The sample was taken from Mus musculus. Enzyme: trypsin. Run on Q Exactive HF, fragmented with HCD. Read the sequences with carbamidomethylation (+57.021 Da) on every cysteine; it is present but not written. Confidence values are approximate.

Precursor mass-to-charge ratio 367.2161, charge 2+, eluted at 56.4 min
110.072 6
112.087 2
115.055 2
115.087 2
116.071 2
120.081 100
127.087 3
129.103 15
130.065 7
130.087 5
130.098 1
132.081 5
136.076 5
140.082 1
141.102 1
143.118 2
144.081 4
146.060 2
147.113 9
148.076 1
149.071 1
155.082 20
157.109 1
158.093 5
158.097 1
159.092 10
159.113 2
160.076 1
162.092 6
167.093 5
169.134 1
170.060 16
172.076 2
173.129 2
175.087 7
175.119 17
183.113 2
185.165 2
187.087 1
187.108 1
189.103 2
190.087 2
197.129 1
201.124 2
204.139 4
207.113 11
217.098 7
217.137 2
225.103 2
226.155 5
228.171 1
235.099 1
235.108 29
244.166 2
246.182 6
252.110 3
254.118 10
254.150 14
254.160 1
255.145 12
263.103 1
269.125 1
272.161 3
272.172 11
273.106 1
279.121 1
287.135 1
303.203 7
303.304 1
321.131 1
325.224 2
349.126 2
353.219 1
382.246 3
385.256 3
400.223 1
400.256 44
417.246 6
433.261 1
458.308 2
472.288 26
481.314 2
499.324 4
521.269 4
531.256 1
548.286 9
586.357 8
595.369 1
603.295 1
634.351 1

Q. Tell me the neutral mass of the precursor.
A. Neutral mass = 2 × (m/z − 1.00728) = 732.418 Da.

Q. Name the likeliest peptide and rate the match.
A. FSVPGVK [0.99]

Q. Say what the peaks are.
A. y1 at 147.113, y2 at 246.182, y3 at 303.203, y4 at 400.256, y5 at 499.324, y6 at 586.357, b2 at 235.108, y1-H2O at 129.103, y1-NH3 at 130.087, y2-H2O at 228.171, y4-H2O at 382.246, b2-H2O at 217.098, a2 at 207.113, internal PG-CO at 127.087, internal PG at 155.082, internal SV-CO at 159.113, internal VP-CO at 169.134, internal SV at 187.108, internal VP at 197.129, internal VPG at 254.150, internal VPGV at 353.219, Imm-F at 120.081

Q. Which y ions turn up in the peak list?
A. y1, y2, y3, y4, y5 and y6.

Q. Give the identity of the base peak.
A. That's Imm-F at m/z 120.081, in other words the immonium ion of phenylalanine.

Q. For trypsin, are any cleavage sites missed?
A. The peptide contains none.